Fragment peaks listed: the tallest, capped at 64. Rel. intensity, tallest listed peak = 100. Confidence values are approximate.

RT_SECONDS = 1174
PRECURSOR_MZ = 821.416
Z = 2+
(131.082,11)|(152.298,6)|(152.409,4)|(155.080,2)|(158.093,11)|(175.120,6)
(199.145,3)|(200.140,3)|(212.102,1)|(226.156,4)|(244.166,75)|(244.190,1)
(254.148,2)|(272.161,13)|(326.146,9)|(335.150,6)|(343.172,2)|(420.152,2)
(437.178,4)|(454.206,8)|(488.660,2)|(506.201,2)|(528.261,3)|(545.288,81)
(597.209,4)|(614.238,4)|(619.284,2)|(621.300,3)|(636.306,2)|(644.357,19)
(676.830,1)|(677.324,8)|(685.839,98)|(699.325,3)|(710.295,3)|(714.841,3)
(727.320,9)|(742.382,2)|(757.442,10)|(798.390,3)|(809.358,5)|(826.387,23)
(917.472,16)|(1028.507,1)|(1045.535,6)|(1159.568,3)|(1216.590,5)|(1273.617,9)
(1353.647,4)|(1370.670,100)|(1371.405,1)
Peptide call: [Carbamidomethyl]-TLPGGNQC[Carbamidomethyl]IVPIC[Carbamidomethyl]R (favoured)
Precursor neutral mass: 1640.817 Da
Assignments: 175.120: y1 +R, 335.150: y2 +C[Carbamidomethyl], 545.288: y4 +PI, 644.357: y5 +V, 757.442: y6 +I, 917.472: y7 +C[Carbamidomethyl], 1045.535: y8 +Q, 1159.568: y9 +N, 1216.590: y10 +G, 1273.617: y11 +G, 1370.670: y12 +P, 685.839: y12^2, 742.382: y13^2 +L, 272.161: b2 +[Carbamidomethyl]-TL, 158.093: y1-NH3, 528.261: y4-NH3, 1028.507: y8-NH3, 1353.647: y12-NH3, 677.324: y12-NH3^2, 254.148: b2-H2O, 131.082: a1, 244.166: a2, 155.080: internal PG, 212.102: internal PGG, 326.146: internal PGGN, 454.206: internal PGGNQ, 614.238: internal PGGNQC[Carbamidomethyl]

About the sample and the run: Source organism: Homo sapiens. Sample details: strain: HEK293T; material: recombinant protein purified from conditioned medium; genotype: wild type; protein: FBN1 N-terminal fragment. enzyme=trypsin. The instrument was Q Exactive, and the fragmentation method was HCD.